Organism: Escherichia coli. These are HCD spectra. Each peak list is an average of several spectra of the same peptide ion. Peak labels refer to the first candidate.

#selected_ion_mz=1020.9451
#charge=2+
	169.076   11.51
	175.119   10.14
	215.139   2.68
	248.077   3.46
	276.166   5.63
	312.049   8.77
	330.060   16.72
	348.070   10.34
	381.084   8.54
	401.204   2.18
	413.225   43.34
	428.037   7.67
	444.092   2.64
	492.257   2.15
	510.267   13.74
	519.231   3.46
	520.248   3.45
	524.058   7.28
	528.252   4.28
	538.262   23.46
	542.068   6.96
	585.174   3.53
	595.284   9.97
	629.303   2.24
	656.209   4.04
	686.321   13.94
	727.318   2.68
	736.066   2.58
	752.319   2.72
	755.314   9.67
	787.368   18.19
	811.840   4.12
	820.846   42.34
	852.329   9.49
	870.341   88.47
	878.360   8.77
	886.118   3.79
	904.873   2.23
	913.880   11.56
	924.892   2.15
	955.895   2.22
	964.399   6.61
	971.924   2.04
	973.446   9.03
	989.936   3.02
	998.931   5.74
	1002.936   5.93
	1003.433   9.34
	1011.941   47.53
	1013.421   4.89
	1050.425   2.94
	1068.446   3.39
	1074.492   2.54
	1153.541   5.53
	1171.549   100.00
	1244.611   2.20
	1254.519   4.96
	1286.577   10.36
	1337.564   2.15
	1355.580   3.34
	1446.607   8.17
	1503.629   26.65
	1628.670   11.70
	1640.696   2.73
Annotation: 175.12 -> y1, 215.14 -> b2, 276.17 -> y2, 401.20 -> b4, 413.23 -> y3, 510.27 -> a5, 520.25 -> b5-H2O, 528.25 -> y4, 538.26 -> b5, 595.28 -> b6, 629.30 -> y5, 686.32 -> y6, 727.32 -> a7, 752.32 -> y13²⁺, 755.31 -> b7, 787.37 -> y7, 811.84 -> y14-H2O²⁺, 820.85 -> y14²⁺, 852.33 -> b8-H2O, 870.34 -> b8, 878.36 -> y15²⁺, 904.87 -> y16-H2O²⁺, 913.88 -> y16²⁺, 924.89 -> b17-H2O²⁺, 955.90 -> y17-NH3²⁺, 964.40 -> y17²⁺, 973.45 -> y8, 1011.94 -> prec-H2O²⁺, 1050.43 -> b10-H2O, 1068.45 -> b10, 1074.49 -> y9, 1153.54 -> y10-H2O, 1171.55 -> y10, 1254.52 -> b11, 1286.58 -> y11, 1337.56 -> b12-H2O, 1355.58 -> b12, 1446.61 -> y12, 1503.63 -> y13, 1628.67 -> b15, 1640.70 -> y14
Leading candidate: LTADHGC(cam)DPTWTGTDHTR (prob. 0.99)
Elemental formula: C84H125N27O31S
Theoretical neutral mass: 2039.8756 Da
Share of listed intensity explained: 81%
Bonds covered: 17 of 17
Protein match: Phosphopentomutase (deoB, P0A6K6)
Position in protein: 344-361